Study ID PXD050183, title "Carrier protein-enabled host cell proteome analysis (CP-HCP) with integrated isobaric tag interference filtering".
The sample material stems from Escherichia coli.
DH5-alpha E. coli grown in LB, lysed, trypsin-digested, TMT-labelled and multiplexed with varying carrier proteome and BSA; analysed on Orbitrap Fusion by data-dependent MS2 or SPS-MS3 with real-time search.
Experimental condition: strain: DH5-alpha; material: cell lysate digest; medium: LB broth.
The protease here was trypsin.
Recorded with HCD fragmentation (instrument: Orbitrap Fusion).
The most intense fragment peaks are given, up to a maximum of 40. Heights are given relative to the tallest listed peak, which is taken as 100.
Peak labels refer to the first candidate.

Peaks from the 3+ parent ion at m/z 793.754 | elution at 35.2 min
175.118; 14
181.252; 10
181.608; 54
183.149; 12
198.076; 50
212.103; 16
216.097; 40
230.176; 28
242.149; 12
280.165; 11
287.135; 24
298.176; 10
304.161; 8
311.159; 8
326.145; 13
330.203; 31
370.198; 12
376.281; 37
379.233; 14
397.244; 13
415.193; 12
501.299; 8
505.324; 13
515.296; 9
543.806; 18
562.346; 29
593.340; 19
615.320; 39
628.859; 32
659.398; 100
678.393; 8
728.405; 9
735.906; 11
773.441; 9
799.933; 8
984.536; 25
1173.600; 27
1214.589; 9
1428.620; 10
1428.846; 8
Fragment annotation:
376.28  y1 +K[+229.1629]
505.32  y2 +E
562.35  y3 +G
659.40  y4 +P
330.20  y4++
773.44  y5 +N
984.54  y7 +PN
1214.59  y9 +DD
216.10  b2 +TN
287.14  b3 +A
415.19  b4 +Q
212.10  internal-PN
242.15  internal-IQ
280.17  internal-PIS-H2O
298.18  internal-PIS
326.15  internal-PNN
397.24  internal-PISV
Plausible peptides:
1. TNAQPISVIQIDDPNNPGEK[+229.1629] (very strong, 99%)
Modified residues: a TMT 6/10/11-plex tag on K20 | Chemical formula: C99[13C]4H168N27[15N]O36 | Calculated monoisotopic mass: 2378.2281 Da | Organism: Escherichia coli